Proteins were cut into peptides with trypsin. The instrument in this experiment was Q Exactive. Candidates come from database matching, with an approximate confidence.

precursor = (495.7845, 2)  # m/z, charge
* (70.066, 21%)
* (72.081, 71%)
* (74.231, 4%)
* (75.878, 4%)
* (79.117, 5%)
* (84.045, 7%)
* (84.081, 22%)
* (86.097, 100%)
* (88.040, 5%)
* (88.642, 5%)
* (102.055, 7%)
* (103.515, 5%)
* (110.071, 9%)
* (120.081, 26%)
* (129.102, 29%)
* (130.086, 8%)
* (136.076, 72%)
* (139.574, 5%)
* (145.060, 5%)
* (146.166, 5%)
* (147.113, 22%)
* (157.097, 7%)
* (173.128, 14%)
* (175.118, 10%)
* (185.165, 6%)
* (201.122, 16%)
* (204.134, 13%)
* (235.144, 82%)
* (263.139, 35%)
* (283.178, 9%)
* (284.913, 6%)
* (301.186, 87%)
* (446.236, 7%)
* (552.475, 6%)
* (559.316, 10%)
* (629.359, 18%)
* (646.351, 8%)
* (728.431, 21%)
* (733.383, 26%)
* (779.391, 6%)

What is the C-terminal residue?
K, lysine.

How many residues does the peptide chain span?
The peptide has 10 residues.

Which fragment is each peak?
147.113 y1; 204.134 y2; 301.186 y3; 629.359 y7; 728.431 y8; 263.139 b2; 129.102 y1-H2O; 130.086 y1-NH3; 283.178 y3-H2O; 235.144 a2; 157.097 VG internal; 70.066 imm(P); 72.081 imm(V); 84.081 imm(K-NH3); 86.097 imm(L/I); 136.076 imm(Y)

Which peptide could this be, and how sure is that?
VYVGGTIPGK
Certainty: 0.99

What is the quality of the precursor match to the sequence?
The calculated value is m/z 495.7846, and the resulting error is -0.1 ppm.